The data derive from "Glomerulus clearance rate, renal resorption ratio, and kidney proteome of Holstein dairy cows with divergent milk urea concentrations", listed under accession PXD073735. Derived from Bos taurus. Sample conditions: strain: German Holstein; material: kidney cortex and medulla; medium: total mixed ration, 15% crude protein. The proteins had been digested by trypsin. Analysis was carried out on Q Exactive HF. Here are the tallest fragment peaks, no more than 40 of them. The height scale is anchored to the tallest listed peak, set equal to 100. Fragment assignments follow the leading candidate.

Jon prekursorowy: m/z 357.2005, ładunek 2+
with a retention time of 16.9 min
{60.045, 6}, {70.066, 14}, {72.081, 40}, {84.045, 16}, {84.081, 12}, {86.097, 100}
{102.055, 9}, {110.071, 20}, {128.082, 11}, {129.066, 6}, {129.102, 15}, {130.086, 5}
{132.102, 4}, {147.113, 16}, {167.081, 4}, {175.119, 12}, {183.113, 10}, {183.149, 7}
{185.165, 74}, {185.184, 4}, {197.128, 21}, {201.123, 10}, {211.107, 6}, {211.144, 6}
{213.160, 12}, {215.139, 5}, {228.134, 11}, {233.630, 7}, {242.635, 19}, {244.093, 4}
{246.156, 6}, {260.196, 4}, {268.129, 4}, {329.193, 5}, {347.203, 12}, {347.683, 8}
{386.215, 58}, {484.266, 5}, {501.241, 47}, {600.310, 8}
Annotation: imm. P (70.066), imm. V (72.081), imm. L/I (86.097), y1 (175.119), a2 (185.165), b2 (213.160), y3 (329.193), y4 (386.215), y5 (501.241), y6 (600.310)
First choice: LVDGPGR
Confidence in the match: 0.98
PTMs: none
Chemical formula: C30H52N10O10
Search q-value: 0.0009
Order not fixed by the main ion series: P5-G6